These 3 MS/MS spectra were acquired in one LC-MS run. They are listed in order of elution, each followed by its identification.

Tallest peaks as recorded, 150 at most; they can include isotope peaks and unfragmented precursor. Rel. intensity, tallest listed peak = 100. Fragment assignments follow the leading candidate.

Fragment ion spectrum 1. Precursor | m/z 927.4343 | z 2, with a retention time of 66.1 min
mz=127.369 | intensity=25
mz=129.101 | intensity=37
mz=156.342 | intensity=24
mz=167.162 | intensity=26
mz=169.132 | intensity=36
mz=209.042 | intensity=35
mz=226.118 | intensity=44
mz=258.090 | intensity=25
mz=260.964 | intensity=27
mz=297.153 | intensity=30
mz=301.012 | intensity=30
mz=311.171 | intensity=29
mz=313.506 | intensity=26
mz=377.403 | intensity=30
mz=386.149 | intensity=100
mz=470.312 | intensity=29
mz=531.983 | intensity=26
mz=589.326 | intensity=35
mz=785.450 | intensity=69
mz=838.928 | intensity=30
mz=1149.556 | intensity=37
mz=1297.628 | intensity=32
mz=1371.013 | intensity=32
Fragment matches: 129.101 = y(1)-H2O, 258.090 = b(2), 297.153 = internal PQA, 311.171 = internal PVN, 386.149 = b(3), 589.326 = y(6), 785.450 = y(8), 1149.556 = y(11)
Hits:
  C[Carbamidomethyl]PQATFGFC[Carbamidomethyl]PVNVASAK [strong]
Chemical formula: C81H124N22O24S2; Monoisotopic mass: 1852.8600 Da

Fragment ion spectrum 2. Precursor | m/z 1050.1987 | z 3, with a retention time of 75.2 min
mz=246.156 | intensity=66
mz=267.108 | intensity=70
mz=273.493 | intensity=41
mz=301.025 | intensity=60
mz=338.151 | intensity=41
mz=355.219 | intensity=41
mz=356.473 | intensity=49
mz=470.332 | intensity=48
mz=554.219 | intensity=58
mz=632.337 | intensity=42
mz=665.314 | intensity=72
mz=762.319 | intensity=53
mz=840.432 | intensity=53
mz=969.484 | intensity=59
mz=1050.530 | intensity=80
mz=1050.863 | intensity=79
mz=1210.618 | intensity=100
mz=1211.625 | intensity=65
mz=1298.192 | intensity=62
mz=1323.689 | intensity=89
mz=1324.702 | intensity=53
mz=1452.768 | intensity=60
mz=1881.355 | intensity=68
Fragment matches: 246.156 = y(2), 267.108 = b(2), 554.219 = b(5), 632.337 = y(6), 665.314 = b(14)-H2O 2+, 762.319 = b(7), 840.432 = y(8), 969.484 = y(9), 1210.618 = y(11), 1211.625 = y(11) isotope, 1323.689 = y(12), 1324.702 = y(12) isotope
Hits:
  HESAEHAGTGLGLSIVHQIIQEHAGTVEAR via the M+1 peak [strong]
Chemical formula: C134H215N43O45; Monoisotopic mass: 3146.5857 Da

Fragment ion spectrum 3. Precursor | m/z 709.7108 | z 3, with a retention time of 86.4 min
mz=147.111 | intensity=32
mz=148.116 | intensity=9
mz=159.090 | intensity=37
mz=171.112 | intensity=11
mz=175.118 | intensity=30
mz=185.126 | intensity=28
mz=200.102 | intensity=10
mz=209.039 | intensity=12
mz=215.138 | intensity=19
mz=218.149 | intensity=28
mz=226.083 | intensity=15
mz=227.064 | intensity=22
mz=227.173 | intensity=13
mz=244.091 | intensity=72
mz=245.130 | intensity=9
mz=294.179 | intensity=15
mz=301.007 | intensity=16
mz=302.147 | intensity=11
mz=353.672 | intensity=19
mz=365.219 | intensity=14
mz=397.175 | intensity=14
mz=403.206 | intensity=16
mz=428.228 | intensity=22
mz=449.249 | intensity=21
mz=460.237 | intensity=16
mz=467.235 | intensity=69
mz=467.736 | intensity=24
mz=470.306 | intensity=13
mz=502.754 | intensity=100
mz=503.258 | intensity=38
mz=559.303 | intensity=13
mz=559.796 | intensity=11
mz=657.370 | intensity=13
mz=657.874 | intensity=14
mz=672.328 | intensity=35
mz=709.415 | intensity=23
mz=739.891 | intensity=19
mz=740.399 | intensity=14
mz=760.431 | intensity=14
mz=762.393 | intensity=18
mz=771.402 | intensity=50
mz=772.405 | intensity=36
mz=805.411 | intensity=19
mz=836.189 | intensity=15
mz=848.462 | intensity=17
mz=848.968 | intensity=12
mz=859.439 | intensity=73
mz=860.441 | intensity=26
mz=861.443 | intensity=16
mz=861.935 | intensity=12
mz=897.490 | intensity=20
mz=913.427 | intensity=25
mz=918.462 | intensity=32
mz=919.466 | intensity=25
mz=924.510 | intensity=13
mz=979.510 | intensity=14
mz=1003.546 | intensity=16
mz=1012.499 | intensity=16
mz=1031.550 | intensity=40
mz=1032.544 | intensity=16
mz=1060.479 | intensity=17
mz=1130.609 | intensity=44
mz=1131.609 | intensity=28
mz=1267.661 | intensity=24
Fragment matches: 147.111 = y(1), 148.116 = y(1) isotope, 159.090 = imm W, 218.149 = y(2), 302.147 = internal GPF, 672.328 = b(6), 739.891 = b(14) 2+, 740.399 = b(14) 2+ isotope, 762.393 = y(7), 771.402 = b(7), 772.405 = b(7) isotope, 859.439 = y(8), 860.441 = y(8) isotope, 861.443 = y(8) 2nd isotope, 918.462 = b(8), 919.466 = b(8) isotope, 1003.546 = a(9), 1031.550 = b(9), 1130.609 = b(10), 1131.609 = b(10) isotope, 1267.661 = b(11)
Hits:
  RSDALEVFLVHPGGPFWAK via the M+1 peak [very strong]
Chemical formula: C101H148N26O25; Monoisotopic mass: 2125.1109 Da

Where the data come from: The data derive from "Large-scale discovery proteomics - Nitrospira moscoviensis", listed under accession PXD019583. Taxonomy: Nitrospira moscoviensis. The proteins had been digested by trypsin. Instrument used: Q Exactive.